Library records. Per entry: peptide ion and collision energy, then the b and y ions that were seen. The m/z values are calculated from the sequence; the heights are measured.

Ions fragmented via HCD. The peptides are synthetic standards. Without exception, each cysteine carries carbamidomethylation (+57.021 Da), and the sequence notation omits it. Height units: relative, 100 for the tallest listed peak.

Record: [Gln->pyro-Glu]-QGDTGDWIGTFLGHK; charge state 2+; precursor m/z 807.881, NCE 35
  147.113 5 [y1]
  169.061 3 [b2]
  284.088 9 [b3]
  284.172 22 [y2]
  341.193 31 [y3]
  385.135 39 [b4]
  442.157 14 [b5]
  454.277 18 [y4]
  529.793 1 [y9++]
  557.184 65 [b6]
  601.346 14 [y5]
  666.341 1 [y12++]
  702.393 12 [y6]
  743.263 23 [b7]
  759.415 100 [y7]
  856.347 4 [b8]
  872.499 40 [y8]
  1058.578 19 [y9]
  1173.605 7 [y10]
  1230.627 6 [y11]

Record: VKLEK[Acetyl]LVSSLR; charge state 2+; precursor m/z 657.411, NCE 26
  175.119 6 [y1]
  228.171 33 [b2]
  288.203 2 [y2]
  341.255 13 [b3]
  375.235 8 [y3]
  422.766 2 [y7++]
  462.267 25 [y4]
  470.297 7 [b4]
  543.830 13 [y9++]
  561.336 22 [y5]
  607.877 44 [y10++]
  640.403 11 [b5]
  674.420 23 [y6]
  753.487 13 [b6]
  844.525 29 [y7]
  852.555 15 [b7]
  939.587 5 [b8]
  973.568 41 [y8]
  1026.619 1 [b9]
  1086.652 100 [y9]
  1139.703 1 [b10]

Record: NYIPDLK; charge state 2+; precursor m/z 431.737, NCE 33
  147.113 17 [y1]
  236.642 2 [y4++]
  260.197 63 [y2]
  278.114 18 [b2]
  375.224 9 [y3]
  391.198 12 [b3]
  472.277 100 [y4]
  585.361 28 [y5]
  748.424 1 [y6]

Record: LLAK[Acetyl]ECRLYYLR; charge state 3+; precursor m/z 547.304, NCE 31
  175.119 2 [y1]
  227.175 5 [b2]
  522.276 5 [y7++]
  586.798 6 [y8++]
  671.850 13 [y9++]
  707.369 100 [y10++]
  763.911 28 [y11++]

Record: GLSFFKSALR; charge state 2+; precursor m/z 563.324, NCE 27
  171.113 16 [b2]
  175.119 13 [y1]
  258.145 19 [b3]
  288.203 2 [y2]
  359.240 4 [y3]
  361.221 7 [y6++]
  405.213 5 [b4]
  434.756 29 [y7++]
  446.272 34 [y4]
  478.272 100 [y8++]
  534.814 9 [y9++]
  552.282 6 [b5]
  574.367 42 [y5]
  680.377 1 [b6]
  721.436 50 [y6]
  767.409 2 [b7]
  838.446 2 [b8]
  868.504 19 [y7]
  951.530 5 [b9]
  955.536 36 [y8]